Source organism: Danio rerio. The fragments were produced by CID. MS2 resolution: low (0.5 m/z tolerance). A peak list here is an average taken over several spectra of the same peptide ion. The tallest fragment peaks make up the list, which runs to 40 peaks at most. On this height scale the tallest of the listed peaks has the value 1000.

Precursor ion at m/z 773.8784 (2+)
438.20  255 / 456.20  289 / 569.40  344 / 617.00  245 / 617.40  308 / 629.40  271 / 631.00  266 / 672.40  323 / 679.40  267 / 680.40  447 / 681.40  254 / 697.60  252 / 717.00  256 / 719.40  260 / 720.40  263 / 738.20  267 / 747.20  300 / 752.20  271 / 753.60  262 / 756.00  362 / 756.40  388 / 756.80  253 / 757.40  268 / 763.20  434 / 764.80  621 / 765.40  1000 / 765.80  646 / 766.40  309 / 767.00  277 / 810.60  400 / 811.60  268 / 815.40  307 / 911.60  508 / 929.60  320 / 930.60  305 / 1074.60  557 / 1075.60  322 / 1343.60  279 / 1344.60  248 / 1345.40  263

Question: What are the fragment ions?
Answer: 569.40 (y5), 697.60 (y6), 810.60 (y7), 911.60 (y8), 1074.60 (y9), 617.00 (y11++), 1343.60 (b12), 438.20 (y4-H2O), 679.40 (y6-H2O), 719.40 (b7-H2O), 720.40 (b7-NH3), 456.20 (y4 or b5-NH3), 672.40 (b12++ or y12-H2O++), 764.80 (precursor-H2O++), 765.80 (precursor-NH3++), 811.60 (y7 13C), 1075.60 (y9 13C), 1344.60 (b12 13C)

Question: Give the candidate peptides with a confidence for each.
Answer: ANEGTYTIQIHDGK
Certainty: confident, 99%
Next best: none found

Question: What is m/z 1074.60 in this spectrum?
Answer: The peak at m/z 1074.60 comes from y9, that is, the last 9 residues (YTIQIHDGK), charge 1+.

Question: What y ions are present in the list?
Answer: y5, y6, y7, y8, y9 and y11.